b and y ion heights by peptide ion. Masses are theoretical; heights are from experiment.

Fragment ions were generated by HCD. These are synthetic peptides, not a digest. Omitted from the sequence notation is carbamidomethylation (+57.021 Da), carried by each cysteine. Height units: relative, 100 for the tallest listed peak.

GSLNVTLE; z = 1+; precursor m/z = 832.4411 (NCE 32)
[148.060, 8] (y1);
[258.145, 12] (b3);
[261.145, 31] (y2);
[362.192, 13] (y3);
[372.188, 63] (b4);
[471.256, 100] (b5);
[572.304, 40] (b6);
[685.388, 27] (b7)

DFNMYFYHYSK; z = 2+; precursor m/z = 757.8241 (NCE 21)
[234.145, 14] (y2);
[263.103, 29] (b2);
[377.146, 71] (b3);
[397.208, 29] (y3);
[508.186, 29] (b4);
[534.267, 29] (y4);
[626.776, 86] (y9^2);
[671.249, 14] (b5);
[697.330, 43] (y5);
[700.311, 43] (y10^2);
[844.399, 71] (y6);
[1007.462, 100] (y7);
[1118.440, 14] (b8);
[1138.503, 29] (y8);
[1252.546, 29] (y9)

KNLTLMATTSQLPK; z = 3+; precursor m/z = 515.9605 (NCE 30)
[147.113, 15] (y1);
[243.145, 3] (b2);
[244.166, 73] (y2);
[337.198, 4] (y6^2);
[356.229, 7] (b3);
[357.250, 15] (y3);
[457.277, 12] (b4);
[485.308, 10] (y4);
[531.287, 10] (b10^2);
[570.361, 100] (b5);
[572.340, 56] (y5);
[673.388, 73] (y6);
[701.401, 49] (b6);
[772.439, 26] (b7);
[774.436, 45] (y7);
[845.473, 33] (y8);
[976.513, 7] (y9)

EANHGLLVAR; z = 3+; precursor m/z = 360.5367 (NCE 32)
[173.116, 1] (y3^2);
[175.119, 63] (y1);
[246.156, 69] (y2);
[345.224, 100] (y3);
[383.240, 6] (y7^2);
[458.309, 38] (y4);
[509.210, 5] (b5);
[571.393, 5] (y5);
[622.294, 2] (b6);
[628.414, 15] (y6);
[765.473, 2] (y7)

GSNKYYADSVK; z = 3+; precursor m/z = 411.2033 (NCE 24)
[145.061, 16] (b2);
[147.113, 20] (y1);
[224.624, 6] (y4^2);
[246.181, 4] (y2);
[260.142, 7] (y5^2);
[333.213, 28] (y3);
[341.674, 5] (y6^2);
[357.166, 3] (b6^2);
[387.199, 14] (b4);
[448.240, 64] (y4);
[487.253, 16] (y8^2);
[519.277, 100] (y5);
[544.275, 70] (y9^2);
[550.262, 38] (b5);
[587.791, 5] (y10^2);
[682.341, 40] (y6);
[713.325, 23] (b6);
[845.404, 27] (y7)

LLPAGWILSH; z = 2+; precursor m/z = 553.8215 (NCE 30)
[156.077, 11] (y1);
[227.175, 11] (b2);
[243.109, 10] (y2);
[356.193, 8] (y3);
[440.737, 100] (y8^2);
[469.277, 6] (y4);
[497.279, 4] (y9^2);
[638.366, 5] (b6);
[655.356, 3] (y5);
[712.378, 19] (y6);
[783.415, 12] (y7);
[880.468, 29] (y8)

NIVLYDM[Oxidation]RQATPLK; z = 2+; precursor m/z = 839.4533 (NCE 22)
[147.113, 14] (y1);
[228.134, 30] (b2);
[327.203, 34] (b3);
[357.250, 100] (y3);
[440.287, 15] (b4);
[458.297, 16] (y4);
[480.768, 4] (y8^2);
[529.334, 3] (y5);
[603.350, 4] (b5);
[619.814, 3] (y10^2);
[657.393, 4] (y6);
[661.332, 9] (b11^2);
[676.356, 11] (y11^2);
[709.858, 4] (b12^2);
[718.377, 16] (b6);
[725.890, 24] (y12^2);
[766.401, 4] (b13^2);
[782.432, 6] (y13^2);
[960.530, 27] (y8);
[1075.556, 12] (y9);
[1220.609, 18] (b10);
[1238.620, 14] (y10);
[1321.657, 65] (b11);
[1351.704, 14] (y11)